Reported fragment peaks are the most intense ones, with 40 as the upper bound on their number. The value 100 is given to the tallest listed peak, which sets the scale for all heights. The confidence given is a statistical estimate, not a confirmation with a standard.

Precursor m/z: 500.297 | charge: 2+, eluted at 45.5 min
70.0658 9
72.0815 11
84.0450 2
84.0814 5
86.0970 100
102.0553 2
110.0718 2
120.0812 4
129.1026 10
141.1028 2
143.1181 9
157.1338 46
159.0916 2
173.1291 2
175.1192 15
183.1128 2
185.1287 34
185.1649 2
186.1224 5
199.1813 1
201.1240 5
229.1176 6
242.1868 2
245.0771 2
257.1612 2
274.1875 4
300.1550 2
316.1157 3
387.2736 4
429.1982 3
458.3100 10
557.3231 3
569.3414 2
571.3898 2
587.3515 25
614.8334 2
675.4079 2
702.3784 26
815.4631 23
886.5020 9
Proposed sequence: LALDEALVR
How sure: near certain
Lower-ranked matches: none in contention
Mods: none | Elemental formula: C44H78N12O14 | Calculated monoisotopic mass: 998.5760 Da | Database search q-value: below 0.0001 | Observed mass: 998.579 Da
Peak identities: V immonium 72.0815; E-H2O immonium 84.0450; L/I immonium 86.0970; E immonium 102.0553; a2 157.1338; y1 175.1192; b2 185.1287; internal-LD-CO 201.1240; internal-LD 229.1176; internal-DE 245.0771; y2-NH3 257.1612; y2 274.1875; internal-ALD 300.1550; internal-DEA 316.1157; y3 387.2736; internal-ALDE 429.1982; y4 458.3100; y5-H2O 569.3414; y5 587.3515; y6 702.3784; y7 815.4631; y8 886.5020

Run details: The biological source of the sample is Streptomyces peucetius subsp. caesius. Enzyme: trypsin. Mass spectrometer Q Exactive HF, fragmentation HCD.